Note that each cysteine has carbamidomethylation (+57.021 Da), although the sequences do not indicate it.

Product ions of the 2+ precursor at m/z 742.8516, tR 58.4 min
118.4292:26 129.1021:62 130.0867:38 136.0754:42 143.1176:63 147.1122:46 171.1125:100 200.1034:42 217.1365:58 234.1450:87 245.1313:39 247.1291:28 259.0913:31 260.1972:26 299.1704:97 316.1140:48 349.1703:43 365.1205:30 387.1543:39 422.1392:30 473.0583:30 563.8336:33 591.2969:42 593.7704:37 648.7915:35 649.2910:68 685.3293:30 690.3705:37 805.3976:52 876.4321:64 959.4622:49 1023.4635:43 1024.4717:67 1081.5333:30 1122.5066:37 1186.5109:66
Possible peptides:
1. VAQYM(+15.99)ADVLEDSK - firm, 99%
Calculated monoisotopic mass: 1483.6865 Da
Share of listed intensity explained: 66%
Bond coverage: 10 of 12
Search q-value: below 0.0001
Taxon: Mus musculus
Stretches of unproven order: V1-A2, L9-E10
What each peak is: 129.1021 y1-H2O+, 130.0867 y1-NH3+, 136.0754 immonium Y, 143.1176 a2+, 147.1122 y1+, 171.1125 b2+, 200.1034 int(AQ), 234.1450 y2+, 299.1704 b3+, 349.1703 y3+, 591.2969 y5+, 593.7704 y10++, 648.7915 y11-H2O++, 649.2910 y11-NH3++, 690.3705 y6+, 805.3976 y7+, 876.4321 y8+, 959.4622 y9-CH4SO+, 1023.4635 y9+, 1186.5109 y10+

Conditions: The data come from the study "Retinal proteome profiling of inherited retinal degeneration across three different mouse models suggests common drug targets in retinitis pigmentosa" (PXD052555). Source species: Mus musculus. Digestion protease: trypsin. Fragment spectra were generated by HCD and measured on Q Exactive.